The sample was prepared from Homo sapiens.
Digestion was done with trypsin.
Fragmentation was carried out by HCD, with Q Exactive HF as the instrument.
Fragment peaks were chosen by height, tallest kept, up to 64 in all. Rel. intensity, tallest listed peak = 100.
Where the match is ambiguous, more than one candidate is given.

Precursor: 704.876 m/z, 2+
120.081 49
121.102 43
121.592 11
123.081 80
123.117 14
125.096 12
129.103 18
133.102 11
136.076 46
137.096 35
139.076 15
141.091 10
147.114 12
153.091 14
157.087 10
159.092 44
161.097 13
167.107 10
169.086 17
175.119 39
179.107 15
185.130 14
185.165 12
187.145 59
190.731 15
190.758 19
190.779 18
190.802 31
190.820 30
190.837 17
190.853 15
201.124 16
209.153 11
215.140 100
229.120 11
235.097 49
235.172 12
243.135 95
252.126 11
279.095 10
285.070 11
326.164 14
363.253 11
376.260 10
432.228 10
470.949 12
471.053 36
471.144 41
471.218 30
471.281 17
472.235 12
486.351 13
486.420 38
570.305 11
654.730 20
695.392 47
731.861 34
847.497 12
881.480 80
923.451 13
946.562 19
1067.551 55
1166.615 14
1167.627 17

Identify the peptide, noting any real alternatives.
LEVWWYLLMR (0.99)

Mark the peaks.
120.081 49 ?
121.102 43 ?
121.592 11 ?
123.081 80 ?
123.117 14 ?
125.096 12 ?
129.103 18 ?
133.102 11 ?
136.076 46 Y immonium
137.096 35 ?
139.076 15 ?
141.091 10 ?
147.114 12 ?
153.091 14 ?
157.087 10 ?
159.092 44 W immonium
161.097 13 ?
167.107 10 ?
169.086 17 ?
175.119 39 y1
179.107 15 ?
185.130 14 ?
185.165 12 ?
187.145 59 ?
190.731 15 ?
190.758 19 ?
190.779 18 ?
190.802 31 ?
190.820 30 ?
190.837 17 ?
190.853 15 ?
201.124 16 ?
209.153 11 ?
215.140 100 a2
229.120 11 ?
235.097 49 ?
235.172 12 ?
243.135 95 b2
252.126 11 ?
279.095 10 ?
285.070 11 ?
326.164 14 ?
363.253 11 ?
376.260 10 ?
432.228 10 ?
470.949 12 ?
471.053 36 ?
471.144 41 ?
471.218 30 ?
471.281 17 ?
472.235 12 internal-VWW
486.351 13 ?
486.420 38 ?
570.305 11 ?
654.730 20 ?
695.392 47 y5
731.861 34 ?
847.497 12 ?
881.480 80 y6
923.451 13 ?
946.562 19 ?
1067.551 55 y7
1166.615 14 y8
1167.627 17 y8 isotope

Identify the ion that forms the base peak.
The signal at m/z 215.140 corresponds to a2, namely the first 2 residues (LE), charge 1+, minus CO.

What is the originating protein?
Telomere-associated protein RIF1 (RIF1, Q5UIP0), residues 339 to 348.

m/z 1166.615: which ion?
The peak at m/z 1166.615 is assigned to y8, which represents the last 8 residues (VWWYLLMR), charge 1+.

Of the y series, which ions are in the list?
y1, y5, y6, y7 and y8.